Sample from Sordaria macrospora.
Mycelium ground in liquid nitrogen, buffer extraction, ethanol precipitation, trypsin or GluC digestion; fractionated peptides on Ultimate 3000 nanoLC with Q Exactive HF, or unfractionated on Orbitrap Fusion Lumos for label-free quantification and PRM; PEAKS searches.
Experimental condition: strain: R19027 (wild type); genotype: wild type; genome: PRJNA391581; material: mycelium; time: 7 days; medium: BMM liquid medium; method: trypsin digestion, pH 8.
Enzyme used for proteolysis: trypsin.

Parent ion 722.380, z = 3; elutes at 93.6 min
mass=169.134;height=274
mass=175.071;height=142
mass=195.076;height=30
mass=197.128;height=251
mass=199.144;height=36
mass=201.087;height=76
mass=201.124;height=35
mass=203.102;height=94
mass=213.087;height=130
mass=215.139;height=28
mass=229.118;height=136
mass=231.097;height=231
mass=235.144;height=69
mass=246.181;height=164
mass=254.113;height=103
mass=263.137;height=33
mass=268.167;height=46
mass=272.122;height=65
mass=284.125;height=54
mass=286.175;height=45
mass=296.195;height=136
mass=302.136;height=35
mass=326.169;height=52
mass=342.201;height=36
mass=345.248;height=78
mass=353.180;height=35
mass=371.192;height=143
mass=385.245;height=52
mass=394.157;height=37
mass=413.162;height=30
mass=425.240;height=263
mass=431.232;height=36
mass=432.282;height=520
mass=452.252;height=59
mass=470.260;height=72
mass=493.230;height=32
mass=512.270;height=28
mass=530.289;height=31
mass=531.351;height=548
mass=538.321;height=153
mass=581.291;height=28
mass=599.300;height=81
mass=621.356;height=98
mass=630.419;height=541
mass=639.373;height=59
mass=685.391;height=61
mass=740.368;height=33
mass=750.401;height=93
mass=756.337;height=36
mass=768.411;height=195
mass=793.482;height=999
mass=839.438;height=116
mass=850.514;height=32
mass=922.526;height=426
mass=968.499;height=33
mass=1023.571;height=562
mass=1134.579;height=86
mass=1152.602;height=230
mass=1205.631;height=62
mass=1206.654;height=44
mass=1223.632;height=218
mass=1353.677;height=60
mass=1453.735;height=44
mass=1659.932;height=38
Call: SSPVVELTEAETEYVVSVVK
Estimated probability: 99%
Close rivals: -
PTMs: none
Elemental formula: C96H157N21O35
Explained intensity: 88%
Backbone bonds with an ion: 16 of 19
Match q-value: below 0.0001
Protein match: Coatomer subunit gamma (SMACR_05435, A0A8S8ZPL8)
Position in protein: 672-691
Taxon: Sordaria macrospora
Measured neutral mass: 2164.118 Da
Order not fixed by the main ion series: T8-E9, V19-K20
Marked peaks: internal PV-CO 169.134 | b2 175.071 | internal PV 197.128 | internal VV 199.144 | internal EA 201.087 | internal VE-CO 201.124 | internal TE-CO 203.102 | internal TE-H2O 213.087 | internal LT 215.139 | internal VE 229.118 | internal TE 231.097 | internal YV-CO 235.144 | y2 246.181 | b3-H2O 254.113 | internal YV 263.137 | internal VVS-H2O 268.167 | b3 272.122 | internal TEA-H2O 284.125 | internal VVS 286.175 | internal PVV 296.195 | internal TEA 302.136 | internal VEL 342.201 | y3 345.248 | b4-H2O 353.180 | b4 371.192 | internal VVSV 385.245 | internal TEY 394.157 | internal PVVE 425.240 | y4 432.282 | b5-H2O 452.252 | b5 470.260 | internal TEYV 493.230 | y5 531.351 | internal PVVEL 538.321 | b6-H2O 581.291 | b6 599.300 | y6 630.419 | internal PVVELT 639.373 | y7 793.482 | y15-H2O++ 839.438 | y8 922.526 | y9 1023.571 | y10 1152.602 | y11-H2O 1205.631 | y11 1223.632 | y13 1453.735